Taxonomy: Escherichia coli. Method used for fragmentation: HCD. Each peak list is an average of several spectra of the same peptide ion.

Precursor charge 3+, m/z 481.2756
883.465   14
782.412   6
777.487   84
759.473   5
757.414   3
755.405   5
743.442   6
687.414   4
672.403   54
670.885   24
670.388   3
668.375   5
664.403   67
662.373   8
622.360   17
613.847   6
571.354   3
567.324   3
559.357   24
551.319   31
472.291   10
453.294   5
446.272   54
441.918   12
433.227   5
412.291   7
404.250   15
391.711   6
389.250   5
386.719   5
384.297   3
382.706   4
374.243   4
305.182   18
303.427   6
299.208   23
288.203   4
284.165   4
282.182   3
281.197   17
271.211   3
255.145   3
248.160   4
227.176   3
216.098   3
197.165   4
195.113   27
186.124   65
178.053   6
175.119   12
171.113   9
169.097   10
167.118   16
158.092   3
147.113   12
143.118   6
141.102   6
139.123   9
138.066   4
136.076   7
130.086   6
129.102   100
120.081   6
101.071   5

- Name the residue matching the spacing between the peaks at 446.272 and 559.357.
  The two peaks differ by 113.085; this matches leucine or isoleucine (L/I), residue mass 113.084.

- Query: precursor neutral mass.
  Result 1440.805 Da; calc: (m/z − 1.00728) × 3.

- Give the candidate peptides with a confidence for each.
  TPARLESQIGTLR (confidence 0.99)

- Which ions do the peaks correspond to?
  y1 = 175.119, y2 = 288.203, y3 = 389.250, y4 = 446.272, y5 = 559.357, y6 = 687.414, y11(2+) = 622.360, y12(2+) = 670.885, b6 = 668.375, b7 = 755.405, b8 = 883.465, y1-NH3 = 158.092, y3-H2O(2+) = 186.124, y6-NH3 = 670.388, y7-NH3 = 757.414, y11-NH3(2+) = 613.847, y12-NH3(2+) = 662.373, b8-H2O(2+) = 433.227, a2 = 171.113, internal PARLE = 567.324, imm(Q) = 101.071

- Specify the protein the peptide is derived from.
  Uncharacterized lipoprotein YajI (yajI, P46122), residues 72 to 84.

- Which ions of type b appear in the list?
  b6, b7 and b8.

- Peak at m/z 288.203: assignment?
  The signal at m/z 288.203 corresponds to y2, namely the last 2 residues (LR), charge 1+.

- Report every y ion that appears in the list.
  y1, y2, y3, y4, y5, y6, y11 and y12.